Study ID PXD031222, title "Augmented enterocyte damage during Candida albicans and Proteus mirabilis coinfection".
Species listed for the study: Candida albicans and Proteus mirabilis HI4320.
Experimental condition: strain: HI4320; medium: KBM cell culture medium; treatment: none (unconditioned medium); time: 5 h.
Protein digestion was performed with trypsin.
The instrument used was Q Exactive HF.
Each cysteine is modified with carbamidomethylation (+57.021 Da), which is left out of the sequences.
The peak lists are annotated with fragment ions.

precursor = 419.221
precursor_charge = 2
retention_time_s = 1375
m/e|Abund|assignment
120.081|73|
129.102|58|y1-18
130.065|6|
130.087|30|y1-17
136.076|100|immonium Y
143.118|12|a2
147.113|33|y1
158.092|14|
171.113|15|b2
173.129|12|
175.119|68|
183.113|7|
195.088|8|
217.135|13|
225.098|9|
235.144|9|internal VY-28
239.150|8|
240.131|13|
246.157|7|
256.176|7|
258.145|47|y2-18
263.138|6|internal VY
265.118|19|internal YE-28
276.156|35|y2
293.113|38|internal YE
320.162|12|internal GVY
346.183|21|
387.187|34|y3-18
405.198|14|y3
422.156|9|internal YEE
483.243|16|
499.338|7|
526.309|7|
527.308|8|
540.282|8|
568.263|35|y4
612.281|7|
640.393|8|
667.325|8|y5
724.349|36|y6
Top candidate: LGVYEEK, near certain
Calculated mass: 836.4280 Da
Explained intensity: 63%
From protein: Conjugal transfer protein (pilX4, B1VJ47)
Location: 278-284
Order not fixed by the main ion series: none